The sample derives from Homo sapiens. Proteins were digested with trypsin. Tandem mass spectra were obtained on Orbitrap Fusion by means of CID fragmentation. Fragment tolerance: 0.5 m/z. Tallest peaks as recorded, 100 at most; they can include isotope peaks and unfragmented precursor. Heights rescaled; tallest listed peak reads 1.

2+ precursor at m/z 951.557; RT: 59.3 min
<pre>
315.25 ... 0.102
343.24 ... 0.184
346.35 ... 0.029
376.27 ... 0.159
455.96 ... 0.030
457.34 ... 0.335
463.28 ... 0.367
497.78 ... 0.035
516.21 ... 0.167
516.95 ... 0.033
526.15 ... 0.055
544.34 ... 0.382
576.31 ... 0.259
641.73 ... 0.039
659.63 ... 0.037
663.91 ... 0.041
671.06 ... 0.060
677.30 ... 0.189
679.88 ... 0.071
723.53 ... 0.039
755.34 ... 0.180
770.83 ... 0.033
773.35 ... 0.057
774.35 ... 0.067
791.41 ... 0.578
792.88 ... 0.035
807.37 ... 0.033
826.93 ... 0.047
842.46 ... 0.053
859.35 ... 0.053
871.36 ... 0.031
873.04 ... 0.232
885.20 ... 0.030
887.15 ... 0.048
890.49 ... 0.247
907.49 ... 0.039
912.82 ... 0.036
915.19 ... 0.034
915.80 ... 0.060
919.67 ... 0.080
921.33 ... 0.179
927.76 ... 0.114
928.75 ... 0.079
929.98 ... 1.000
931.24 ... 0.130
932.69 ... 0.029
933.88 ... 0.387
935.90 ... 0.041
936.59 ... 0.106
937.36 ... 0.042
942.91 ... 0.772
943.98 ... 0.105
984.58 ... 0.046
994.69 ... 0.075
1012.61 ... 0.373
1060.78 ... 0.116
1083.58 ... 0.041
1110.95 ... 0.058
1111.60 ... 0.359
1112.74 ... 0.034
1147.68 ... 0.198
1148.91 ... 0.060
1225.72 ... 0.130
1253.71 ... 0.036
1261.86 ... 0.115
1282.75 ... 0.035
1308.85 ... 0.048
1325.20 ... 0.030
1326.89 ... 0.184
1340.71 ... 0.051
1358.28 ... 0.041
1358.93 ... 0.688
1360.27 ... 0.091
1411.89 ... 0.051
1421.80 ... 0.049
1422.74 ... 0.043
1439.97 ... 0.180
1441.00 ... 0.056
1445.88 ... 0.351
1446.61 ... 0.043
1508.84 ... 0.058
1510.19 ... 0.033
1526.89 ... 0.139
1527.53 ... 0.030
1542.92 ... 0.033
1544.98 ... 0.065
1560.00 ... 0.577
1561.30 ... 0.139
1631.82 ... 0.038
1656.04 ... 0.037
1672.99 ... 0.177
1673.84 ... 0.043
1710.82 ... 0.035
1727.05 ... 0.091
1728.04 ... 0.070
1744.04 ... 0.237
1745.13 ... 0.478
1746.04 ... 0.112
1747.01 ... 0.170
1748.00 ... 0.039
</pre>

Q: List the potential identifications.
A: [TMT6plex]-INSPNSK[Acetyl]VNTLSK[TMT6plex]
Chance of being right: 99%

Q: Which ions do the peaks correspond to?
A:
376.27  y1
463.28  y2
576.31  y3
677.30  y4
791.41  y5
890.49  y6
1060.78  y7
1147.68  y8
1261.86  y9
1358.93  y10
679.88  y10^2
1445.88  y11
723.53  y11^2
1560.00  y12
343.24  b1
457.34  b2
544.34  b3
755.34  b5
842.46  b6
1012.61  b7
1111.60  b8
1225.72  b9
1326.89  b10
1439.97  b11
1526.89  b12
774.35  y5-NH3
1340.71  y10-H2O
1542.92  y12-NH3
1308.85  b10-H2O
1421.80  b11-H2O
1508.84  b12-H2O
315.25  a1
516.21  a3
984.58  a7
1411.89  a11
942.91  p-H2O^2
1112.74  b8 isotope
1441.00  b11 isotope

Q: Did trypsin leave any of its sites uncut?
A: Missed sites: 0.

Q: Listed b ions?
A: b1, b2, b3, b5, b6, b7, b8, b9, b10, b11 and b12.